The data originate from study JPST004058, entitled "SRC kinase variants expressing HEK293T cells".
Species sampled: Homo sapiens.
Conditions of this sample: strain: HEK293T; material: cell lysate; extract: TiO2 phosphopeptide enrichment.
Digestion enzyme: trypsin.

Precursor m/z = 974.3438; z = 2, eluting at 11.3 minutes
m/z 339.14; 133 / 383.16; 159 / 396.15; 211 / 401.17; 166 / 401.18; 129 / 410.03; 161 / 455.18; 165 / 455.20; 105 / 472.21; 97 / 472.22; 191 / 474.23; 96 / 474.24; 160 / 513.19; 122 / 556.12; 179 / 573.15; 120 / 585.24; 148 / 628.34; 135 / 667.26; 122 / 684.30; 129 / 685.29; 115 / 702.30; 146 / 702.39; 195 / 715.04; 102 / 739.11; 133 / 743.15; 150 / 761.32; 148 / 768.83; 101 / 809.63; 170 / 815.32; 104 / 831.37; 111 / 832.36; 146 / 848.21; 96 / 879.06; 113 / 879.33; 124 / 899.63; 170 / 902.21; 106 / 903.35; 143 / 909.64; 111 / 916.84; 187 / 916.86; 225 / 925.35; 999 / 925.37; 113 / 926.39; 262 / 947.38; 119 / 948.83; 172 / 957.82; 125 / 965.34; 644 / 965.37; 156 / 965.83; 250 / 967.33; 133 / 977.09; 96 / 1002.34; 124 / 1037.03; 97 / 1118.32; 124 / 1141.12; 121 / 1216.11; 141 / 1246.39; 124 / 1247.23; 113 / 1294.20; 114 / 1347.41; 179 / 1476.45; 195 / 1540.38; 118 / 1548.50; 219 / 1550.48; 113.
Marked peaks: 1246.39 = y(10); 1347.41 = y(11); 1476.45 = y(12); 401.18 = b(4); 472.22 = b(5); 702.30 = b(7); 383.16 = b(4)-H2O; 455.20 = b(5)-NH3; 684.30 = b(7)-H2O; 685.29 = b(7)-NH3; 925.35 = prec-H3PO4^2; 965.34 = prec-H2O^2; 965.83 = prec-NH3^2
Sequence: NNTAAETEDDES[Phospho]DGEDR
Estimated probability: 90%
Chemical formula: C69H107N22O42P
Theoretical neutral mass: 1946.6651 Da
Matched intensity: 32%
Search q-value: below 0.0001
Source protein: Nipped-B-like protein (NIPBL, Q6KC79)
Position in protein: 2661-2677
Neutral mass: 1946.673 Da